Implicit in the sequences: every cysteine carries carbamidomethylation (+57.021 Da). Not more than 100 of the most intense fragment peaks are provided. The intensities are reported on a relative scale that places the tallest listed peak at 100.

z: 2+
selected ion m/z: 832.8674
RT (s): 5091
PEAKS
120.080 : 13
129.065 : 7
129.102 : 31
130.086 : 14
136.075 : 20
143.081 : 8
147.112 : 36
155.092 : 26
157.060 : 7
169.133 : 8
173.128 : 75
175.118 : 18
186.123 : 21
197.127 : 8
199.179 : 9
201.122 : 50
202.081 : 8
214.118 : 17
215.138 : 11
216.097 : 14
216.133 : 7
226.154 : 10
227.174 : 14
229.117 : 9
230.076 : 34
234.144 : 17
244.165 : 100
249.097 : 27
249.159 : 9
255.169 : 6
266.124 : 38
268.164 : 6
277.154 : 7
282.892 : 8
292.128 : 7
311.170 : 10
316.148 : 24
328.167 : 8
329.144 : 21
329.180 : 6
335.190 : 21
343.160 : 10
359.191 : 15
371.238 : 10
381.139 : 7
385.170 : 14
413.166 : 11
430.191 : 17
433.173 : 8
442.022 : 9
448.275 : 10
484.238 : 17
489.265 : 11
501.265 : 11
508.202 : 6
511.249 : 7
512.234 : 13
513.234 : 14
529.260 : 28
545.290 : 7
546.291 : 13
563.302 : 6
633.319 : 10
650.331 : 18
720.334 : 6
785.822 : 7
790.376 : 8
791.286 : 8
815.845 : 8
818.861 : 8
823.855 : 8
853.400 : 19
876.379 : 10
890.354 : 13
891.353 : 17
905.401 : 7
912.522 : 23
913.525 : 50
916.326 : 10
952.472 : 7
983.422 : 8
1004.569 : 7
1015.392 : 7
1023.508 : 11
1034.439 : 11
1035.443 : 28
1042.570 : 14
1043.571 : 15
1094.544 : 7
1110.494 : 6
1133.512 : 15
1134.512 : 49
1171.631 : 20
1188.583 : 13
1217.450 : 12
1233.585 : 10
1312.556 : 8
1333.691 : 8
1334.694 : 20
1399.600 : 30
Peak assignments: y(1) +K = 147.112, y(2) +S = 234.144, y(3) +T = 335.190, y(4) +I = 448.275, y(5) +D = 563.302, y(6) +S = 650.331, y(10) = 1110.494, y(13) +SAM = 1399.600, b(2) +HQ = 266.124, b(8) = 916.326, b(9) +V = 1015.392, b(9)²⁺ = 508.202, b(11) +SD = 1217.450, y(1)-H2O = 129.102, y(1)-NH3 = 130.086, y(2)-H2O = 216.133, y(5)-H2O = 545.290, b(2)-NH3 = 249.097, precursor-H2O²⁺ = 823.855
Matches: {"HQSAMDDMVSDITSK": "very high, 99%"}
Error: +1.2 ppm | Share of listed intensity explained: 20% | Backbone bonds with an ion: 9 of 14 | Protein: Receptor expression-enhancing protein (zgc:101744, A0A671VCX6) | Organism: Sparus aurata
Probably co-isolated: SLDNVVEDNMSVDPK, charge 2, m/z 831.39; its peaks: b(2) = 201.122, y(2) = 244.165, b(3) = 316.148, y(3) = 359.191, b(4) = 430.191, b(5) = 529.260, y(7) = 790.376, y(8) = 905.401, y(9) = 1034.439, y(10) = 1133.512

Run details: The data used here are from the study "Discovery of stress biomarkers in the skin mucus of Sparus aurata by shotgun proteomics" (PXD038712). The biological source of the sample is Sparus aurata. The sample: material: skin mucus; treatment: hypoxia. The proteins underwent trypsin digestion. Analysis was carried out on Q Exactive.